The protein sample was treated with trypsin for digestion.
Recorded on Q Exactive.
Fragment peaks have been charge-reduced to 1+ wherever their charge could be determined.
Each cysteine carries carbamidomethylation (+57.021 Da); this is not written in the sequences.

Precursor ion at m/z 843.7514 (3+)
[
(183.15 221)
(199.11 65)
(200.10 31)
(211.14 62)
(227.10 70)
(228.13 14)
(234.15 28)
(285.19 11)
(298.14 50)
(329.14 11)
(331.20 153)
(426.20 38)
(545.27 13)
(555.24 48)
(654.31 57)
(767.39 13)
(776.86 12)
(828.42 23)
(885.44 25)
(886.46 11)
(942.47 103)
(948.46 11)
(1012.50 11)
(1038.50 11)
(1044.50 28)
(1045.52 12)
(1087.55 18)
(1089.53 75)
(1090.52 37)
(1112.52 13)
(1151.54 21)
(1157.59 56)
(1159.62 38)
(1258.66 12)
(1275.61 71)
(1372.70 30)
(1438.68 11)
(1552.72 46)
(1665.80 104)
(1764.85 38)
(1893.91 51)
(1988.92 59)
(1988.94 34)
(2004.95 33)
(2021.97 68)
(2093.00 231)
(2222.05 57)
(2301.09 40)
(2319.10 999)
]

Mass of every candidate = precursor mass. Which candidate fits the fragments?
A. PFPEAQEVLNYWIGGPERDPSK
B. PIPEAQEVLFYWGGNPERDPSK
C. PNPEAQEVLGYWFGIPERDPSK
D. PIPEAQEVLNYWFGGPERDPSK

Option D: PIPEAQEVLNYWFGGPERDPSK. Compare the matched b and y ions: 5 for A, 14 for B, 3 for C and 19 for D.

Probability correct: 99%
Fragment matches: y(2) = 234.15 | y(3) = 331.20 | y(7) = 828.42 | y(8) = 885.44 | y(9) = 942.47 | y(10) = 1089.53 | y(10)++ = 545.27 | y(11) = 1275.61 | y(12) = 1438.68 | y(13) = 1552.72 | y(13)++ = 776.86 | y(14) = 1665.80 | y(15) = 1764.85 | y(16) = 1893.91 | y(17) = 2021.97 | y(18) = 2093.00 | y(19) = 2222.05 | y(20) = 2319.10 | b(2) = 211.14 | y(17)-NH3 = 2004.95 | y(18)-NH3++ = 1038.50 | y(20)-H2O = 2301.09 | y(20)-NH3++ = 1151.54 | a(2) = 183.15 | PE-CO internal = 199.11 | AQ internal = 200.10 | PE internal = 227.10 | LN internal = 228.13 | PEA internal = 298.14 | EAQ internal = 329.14 | PEAQ internal = 426.20 | PEAQE internal = 555.24 | PEAQEV internal = 654.31